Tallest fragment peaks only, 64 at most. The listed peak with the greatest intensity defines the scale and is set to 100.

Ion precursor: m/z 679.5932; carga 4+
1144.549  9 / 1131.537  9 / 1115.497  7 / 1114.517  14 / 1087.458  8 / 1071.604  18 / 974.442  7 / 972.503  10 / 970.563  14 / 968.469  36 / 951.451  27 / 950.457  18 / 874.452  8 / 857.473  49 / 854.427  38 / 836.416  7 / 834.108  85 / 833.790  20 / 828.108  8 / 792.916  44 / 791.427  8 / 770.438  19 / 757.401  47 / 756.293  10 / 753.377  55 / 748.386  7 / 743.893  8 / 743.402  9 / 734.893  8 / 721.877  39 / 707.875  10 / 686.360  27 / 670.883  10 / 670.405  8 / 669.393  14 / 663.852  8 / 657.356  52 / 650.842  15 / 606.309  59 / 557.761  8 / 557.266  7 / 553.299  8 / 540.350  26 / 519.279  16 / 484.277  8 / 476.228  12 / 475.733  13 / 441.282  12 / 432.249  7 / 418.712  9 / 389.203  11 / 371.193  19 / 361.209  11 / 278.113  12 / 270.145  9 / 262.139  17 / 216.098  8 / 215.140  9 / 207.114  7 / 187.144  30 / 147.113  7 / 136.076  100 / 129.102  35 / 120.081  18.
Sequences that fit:
  KVAAAVETSDKEAAAAAYNTFSSAVDK | very high, 99%
PTMs: none
Theoretical neutral mass: 2714.3399 Da
Annotation: 147.113 y1 | 262.139 y2 | 361.209 y3 | 432.249 y4 | 519.279 y5 | 606.309 y6 | 753.377 y7 | 854.427 y8 | 968.469 y9 | 1131.537 y10 | 441.282 b5 | 540.350 b6 | 669.393 b7 | 770.438 b8 | 857.473 b9 | 972.503 b10 | 650.842 b13++ | 686.360 b14++ | 721.877 b15++ | 757.401 b16++ | 792.916 b17++ | 874.452 b18++ | 129.102 y1-H2O | 836.416 y8-H2O | 418.712 y8-H2O++ | 950.457 y9-H2O | 951.451 y9-NH3 | 475.733 y9-H2O++ | 476.228 y9-NH3++ | 557.266 y10-H2O++ | 557.761 y10-NH3++ | 748.386 b16-H2O++ | 216.098 internal NT | 278.113 internal YN | 371.193 internal AAVE | 120.081 imm. F | 136.076 imm. Y

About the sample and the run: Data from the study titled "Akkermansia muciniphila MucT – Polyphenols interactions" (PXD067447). The sample was taken from Akkermansia muciniphila ATCC BAA-835. Sample conditions: strain: MucT (ATCC BAA-835); material: cells; medium: basal medium; treatment: vehicle control; time: 12 h. Digested with trypsin. Recorded with HCD fragmentation (instrument: Orbitrap Exploris 480).